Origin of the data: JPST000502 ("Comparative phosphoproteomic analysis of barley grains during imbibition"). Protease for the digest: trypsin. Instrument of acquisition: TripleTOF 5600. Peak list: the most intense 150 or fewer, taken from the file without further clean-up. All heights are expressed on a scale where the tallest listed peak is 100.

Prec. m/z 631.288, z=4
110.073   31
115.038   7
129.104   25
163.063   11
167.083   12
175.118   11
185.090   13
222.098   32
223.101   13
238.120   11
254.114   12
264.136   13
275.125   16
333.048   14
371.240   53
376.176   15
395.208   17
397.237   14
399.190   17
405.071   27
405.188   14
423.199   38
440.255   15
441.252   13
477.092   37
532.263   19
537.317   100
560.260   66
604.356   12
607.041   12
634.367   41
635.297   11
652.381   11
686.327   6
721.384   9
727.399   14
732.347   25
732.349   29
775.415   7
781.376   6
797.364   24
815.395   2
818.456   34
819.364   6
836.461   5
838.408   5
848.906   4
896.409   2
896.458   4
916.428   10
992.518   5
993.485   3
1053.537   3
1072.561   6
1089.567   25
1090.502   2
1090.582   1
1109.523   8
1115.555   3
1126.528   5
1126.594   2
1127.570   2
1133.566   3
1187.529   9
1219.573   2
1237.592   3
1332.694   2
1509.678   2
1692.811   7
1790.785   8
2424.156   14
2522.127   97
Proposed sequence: [+42.0106]-AATHHPAS[+79.9663]PTGGKPSSPSPPS[+79.9663]PVR
Match probability: 0.99
Modified residues: acetylation on the N-terminus, phosphorylation on S8 and phosphorylation on S21
Elemental formula: C102H162N32O39P2
Bond coverage: 11 of 23
Precursor neutral mass: 2521.123 Da
Order not fixed by the main ion series: A1-A2, T3-H4, P6-K13, P20-S21, P22-V23
Assigned peaks:
110.073  imm. H
167.083  b2-H2O
175.118  y1
185.090  b2
275.125  HH internal
371.240  y3
399.190  b8-H3PO4++
405.188  b4-H2O
423.199  b4
440.255  y4-H3PO4
532.263  a5
537.317  y5-H3PO4
560.260  b5
634.367  y6-H3PO4
635.297  y5
732.347  y6
797.364  b8-H3PO4
818.456  y8-H3PO4
819.364  y7
848.906  y17-H3PO4++
916.428  y8
992.518  y10-H3PO4
1089.567  y11-H3PO4
1090.502  y10
1109.523  b12-H3PO4
1187.529  y11
1237.592  b13-H3PO4
1692.811  b18-H3PO4
1790.785  b18
2522.127  p